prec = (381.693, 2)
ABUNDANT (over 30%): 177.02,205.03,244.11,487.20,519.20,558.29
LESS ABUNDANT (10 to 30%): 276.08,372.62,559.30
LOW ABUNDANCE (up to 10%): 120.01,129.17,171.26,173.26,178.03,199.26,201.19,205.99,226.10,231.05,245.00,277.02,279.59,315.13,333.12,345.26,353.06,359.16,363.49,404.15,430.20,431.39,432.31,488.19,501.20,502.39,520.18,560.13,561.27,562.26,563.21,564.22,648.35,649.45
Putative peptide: GFAGADPK
Posterior probability: 0.99
Chemical formula: C34H51N9O11 | Matched intensity: 88% | Protein: Phosphoenolpyruvate carboxykinase (ATP) (pckA, A0A7V9Z4I8) | Protein positions: 109-116
Annotation: 120.01 is imm F, 177.02 is a2, 205.03 is b2, 226.10 is y2-H2O, 244.11 is y2, 276.08 is b3, 279.59 is y6^2, 333.12 is b4, 359.16 is y3, 372.62 is parent-H2O^2, 404.15 is b5, 430.20 is y4, 431.39 is y4+i, 487.20 is y5, 488.19 is y5+i, 501.20 is b6-H2O, 502.39 is b6-H2O+i, 519.20 is b6, 520.18 is b6+i, 558.29 is y6, 559.30 is y6+i

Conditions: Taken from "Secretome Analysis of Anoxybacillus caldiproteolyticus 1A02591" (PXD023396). In terms of species, the sample is from Thermaerobacillus caldiproteolyticus. Recorded for this sample: strain: 1A02591; material: culture supernatant (secretome); medium: casein medium (0.3% casein, 0.2% yeast extract, artificial seawater, pH 7.5); time: 12 h growth at 55°C; extract: TCA/acetone precipitated proteins, trypsin digest; genome: JAEILW000000000. Enzymatic digestion was performed using trypsin. The mass spectrometer used was LTQ Orbitrap Elite, with CID as the fragmentation method. Fragment tolerance: 0.5 m/z.